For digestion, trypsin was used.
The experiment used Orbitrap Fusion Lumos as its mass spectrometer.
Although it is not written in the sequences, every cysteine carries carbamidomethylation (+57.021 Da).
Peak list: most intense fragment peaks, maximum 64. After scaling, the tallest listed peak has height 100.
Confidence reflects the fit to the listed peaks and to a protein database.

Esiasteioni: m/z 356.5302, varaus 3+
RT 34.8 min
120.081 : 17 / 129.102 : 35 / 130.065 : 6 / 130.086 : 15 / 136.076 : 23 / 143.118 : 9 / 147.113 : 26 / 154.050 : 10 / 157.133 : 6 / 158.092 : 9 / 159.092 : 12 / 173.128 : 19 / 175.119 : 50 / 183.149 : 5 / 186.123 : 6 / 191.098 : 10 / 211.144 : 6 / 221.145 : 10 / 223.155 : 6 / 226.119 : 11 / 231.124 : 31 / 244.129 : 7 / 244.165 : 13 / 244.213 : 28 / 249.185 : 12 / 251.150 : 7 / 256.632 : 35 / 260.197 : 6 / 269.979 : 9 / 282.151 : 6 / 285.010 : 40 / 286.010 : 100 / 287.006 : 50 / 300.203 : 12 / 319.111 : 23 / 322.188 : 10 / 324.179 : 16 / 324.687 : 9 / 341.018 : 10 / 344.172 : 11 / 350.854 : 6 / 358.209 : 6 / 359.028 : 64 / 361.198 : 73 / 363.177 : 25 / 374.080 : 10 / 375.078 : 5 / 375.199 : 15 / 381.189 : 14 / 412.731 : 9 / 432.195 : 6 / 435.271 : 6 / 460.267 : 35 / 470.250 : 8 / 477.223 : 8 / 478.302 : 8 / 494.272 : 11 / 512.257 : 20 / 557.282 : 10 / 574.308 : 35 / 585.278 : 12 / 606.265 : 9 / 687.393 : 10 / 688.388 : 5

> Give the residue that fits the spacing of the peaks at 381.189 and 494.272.
The gap comes to 113.083. The residue that fits is leucine or isoleucine (L/I), residue mass 113.084.

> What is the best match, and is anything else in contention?
DKHLNVWR
Posterior probability: 99%
Not ruled out: -

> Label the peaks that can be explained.
158.09: y1-NH3 | 159.09: imm. W | 175.12: y1 | 191.10: b3++ | 226.12: b2-H2O | 244.13: b2 | 344.17: y2-NH3 | 350.85: p-NH3+++ | 361.20: y2 | 363.18: b3-H2O | 381.19: b3 | 412.73: y6++ | 460.27: y3 | 494.27: b4 | 557.28: y4-NH3 | 574.31: y4 | 687.39: y5

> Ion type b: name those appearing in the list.
b2, b3 and b4.

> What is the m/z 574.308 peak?
Identity of m/z 574.308: y4 - the last 4 residues (NVWR), charge 1+.

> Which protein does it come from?
TNase-like domain-containing protein (EHI_005150, C4M0A8), residues 841 to 848.

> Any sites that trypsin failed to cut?
1 (after K2).